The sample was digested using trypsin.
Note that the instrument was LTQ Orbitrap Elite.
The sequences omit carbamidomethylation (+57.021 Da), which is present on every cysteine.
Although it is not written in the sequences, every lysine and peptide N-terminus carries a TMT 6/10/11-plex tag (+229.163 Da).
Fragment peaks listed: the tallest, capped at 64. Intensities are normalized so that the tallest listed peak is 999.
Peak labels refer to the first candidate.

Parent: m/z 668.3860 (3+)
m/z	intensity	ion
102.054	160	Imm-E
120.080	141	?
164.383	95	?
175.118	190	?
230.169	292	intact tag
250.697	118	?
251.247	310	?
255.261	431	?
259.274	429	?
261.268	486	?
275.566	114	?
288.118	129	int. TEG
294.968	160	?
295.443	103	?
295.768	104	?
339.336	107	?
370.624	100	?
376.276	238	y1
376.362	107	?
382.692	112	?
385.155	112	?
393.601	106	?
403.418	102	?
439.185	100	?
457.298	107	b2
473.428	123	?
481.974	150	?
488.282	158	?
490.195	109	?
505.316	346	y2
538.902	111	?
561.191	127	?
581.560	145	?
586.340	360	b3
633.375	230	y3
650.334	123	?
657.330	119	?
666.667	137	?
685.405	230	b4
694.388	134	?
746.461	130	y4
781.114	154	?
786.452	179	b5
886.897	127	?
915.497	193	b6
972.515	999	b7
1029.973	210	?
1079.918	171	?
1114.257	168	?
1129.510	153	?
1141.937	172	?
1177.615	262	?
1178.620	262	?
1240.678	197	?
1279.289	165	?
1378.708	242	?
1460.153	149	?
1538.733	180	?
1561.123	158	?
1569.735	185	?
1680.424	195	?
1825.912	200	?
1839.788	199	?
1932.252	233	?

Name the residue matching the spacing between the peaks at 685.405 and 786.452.
Here the gap is 101.047, a match for threonine (T) with its residue mass of 101.048.

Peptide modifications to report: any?
No, none.

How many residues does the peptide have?
14 residues long.

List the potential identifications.
LNEVTEGIATLQEK
Assignment confidence: 99%

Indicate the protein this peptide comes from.
Dynein heavy chain, axonemal (MGAL_10B021049, A0A8B6GFB5), residues 3033 to 3046; the same sequence is also encoded elsewhere (other genes: 1).

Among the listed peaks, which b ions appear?
b2, b3, b4, b5, b6 and b7.

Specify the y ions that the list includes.
y1, y2, y3 and y4.

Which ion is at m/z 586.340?
That peak, m/z 586.340, is b3: the first 3 residues (LNE), charge 1+.